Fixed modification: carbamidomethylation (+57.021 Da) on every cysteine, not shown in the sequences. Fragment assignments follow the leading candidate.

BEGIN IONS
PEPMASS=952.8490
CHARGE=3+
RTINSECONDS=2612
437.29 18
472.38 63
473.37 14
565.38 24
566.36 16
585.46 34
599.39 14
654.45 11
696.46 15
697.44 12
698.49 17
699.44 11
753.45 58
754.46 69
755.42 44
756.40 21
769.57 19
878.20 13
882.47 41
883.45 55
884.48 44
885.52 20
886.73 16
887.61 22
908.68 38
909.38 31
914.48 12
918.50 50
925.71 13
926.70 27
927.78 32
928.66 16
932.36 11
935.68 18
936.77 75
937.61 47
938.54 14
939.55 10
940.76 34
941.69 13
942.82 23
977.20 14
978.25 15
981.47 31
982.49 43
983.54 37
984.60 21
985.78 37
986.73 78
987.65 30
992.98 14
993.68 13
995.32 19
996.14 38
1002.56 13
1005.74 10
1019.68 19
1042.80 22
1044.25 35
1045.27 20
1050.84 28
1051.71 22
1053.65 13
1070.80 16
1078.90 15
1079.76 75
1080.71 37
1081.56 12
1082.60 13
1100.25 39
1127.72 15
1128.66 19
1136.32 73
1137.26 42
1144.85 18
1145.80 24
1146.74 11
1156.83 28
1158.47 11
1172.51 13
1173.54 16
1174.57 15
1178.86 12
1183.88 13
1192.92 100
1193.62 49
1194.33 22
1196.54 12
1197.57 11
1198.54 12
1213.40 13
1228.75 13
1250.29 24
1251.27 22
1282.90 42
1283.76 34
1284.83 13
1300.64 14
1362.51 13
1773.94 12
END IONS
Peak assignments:
  472.38 y4
  585.46 y5 +L
  698.49 y6 +L
  769.57 y7 +A
  882.47 y8 +L
  1158.47 y22++
  654.45 b7
  1198.54 b13
  1044.25 b21++
  1079.76 b22++ +A
  1136.32 b23++ +L
  1192.92 b24++ +L
  993.68 y9-NH3
  473.37 y4 iso1
Interpretation: SGSPLVIGLGMGENFIASDQLALLPVTR picked at isotope +1
Estimated confidence: 0.50
Lower-ranked matches: SGSPLVIGLGMGENFIASDQ(deam)LALLPVTR (prob. 0.30)
Deamidation and a 13C precursor both add about 1 Da.

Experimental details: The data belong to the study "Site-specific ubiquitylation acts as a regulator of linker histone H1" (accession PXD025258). Experimental condition: method: intact protein mass, micrOTOF II ESI-TOF. Protease: trypsin. The data were collected using CID fragmentation. Expect fragment mass errors of up to 0.5 m/z.